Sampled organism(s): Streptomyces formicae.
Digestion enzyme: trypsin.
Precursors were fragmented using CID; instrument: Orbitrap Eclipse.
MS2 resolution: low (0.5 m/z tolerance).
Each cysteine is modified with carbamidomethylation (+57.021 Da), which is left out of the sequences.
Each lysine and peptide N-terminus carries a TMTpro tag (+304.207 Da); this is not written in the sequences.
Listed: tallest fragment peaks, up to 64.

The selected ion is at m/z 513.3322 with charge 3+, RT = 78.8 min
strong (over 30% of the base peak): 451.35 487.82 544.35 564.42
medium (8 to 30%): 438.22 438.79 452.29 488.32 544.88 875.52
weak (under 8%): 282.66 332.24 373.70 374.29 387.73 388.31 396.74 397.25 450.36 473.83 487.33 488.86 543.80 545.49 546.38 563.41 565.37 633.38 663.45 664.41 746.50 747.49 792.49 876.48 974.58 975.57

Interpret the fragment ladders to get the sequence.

The precursor is at m/z 513.3322, its charge is 3+, and its neutral mass is 1536.975 Da.

y ladder (C-terminus first), start = water + proton (19.018):
y1 451.35: +432.33 = K(+304.21)
y2 564.42: +113.07 = L/I
y3 663.45: +99.03 = V
y4 792.49: +129.04 = E
Step from the last y ion to MH+: 745.49 = a gap (residues unknown)

Start at 1.007 (a proton) and follow the b series from the N-terminus:
b? 633.38: +632.37 = a gap (residues unknown)
b? 746.50: +113.12 = L/I
b? 875.52: +129.02 = E
b? 974.58: +99.06 = V
Delta mass, final b ion to full peptide (MH+ minus water): 545.39 = possibly K(+304.21) + L/I (order not shown)

That gives (632.37 Da)LEVLK; these steps do not settle the rest. I and L are not distinguished.

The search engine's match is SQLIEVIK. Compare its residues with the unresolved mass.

(tmtpro)-SQL weighs 632.382, for the gap of 632.37.
Whole peptide: calculated 1536.974 Da, measured 1536.975.

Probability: 99%
Fragment ions:
m/z 282.66: y2^2+
m/z 332.24: y3^2+
m/z 373.70: b4^2+
m/z 396.74: y4^2+
m/z 438.22: b5^2+
m/z 451.35: y1
m/z 452.29: y1 13C
m/z 487.82: b6^2+
m/z 544.35: b7^2+
m/z 564.42: y2
m/z 565.37: y2 13C
m/z 633.38: b3
m/z 663.45: y3
m/z 664.41: y3 13C
m/z 746.50: b4
m/z 747.49: b4 13C
m/z 792.49: y4
m/z 875.52: b5
m/z 876.48: b5 13C
m/z 974.58: b6
m/z 975.57: b6 13C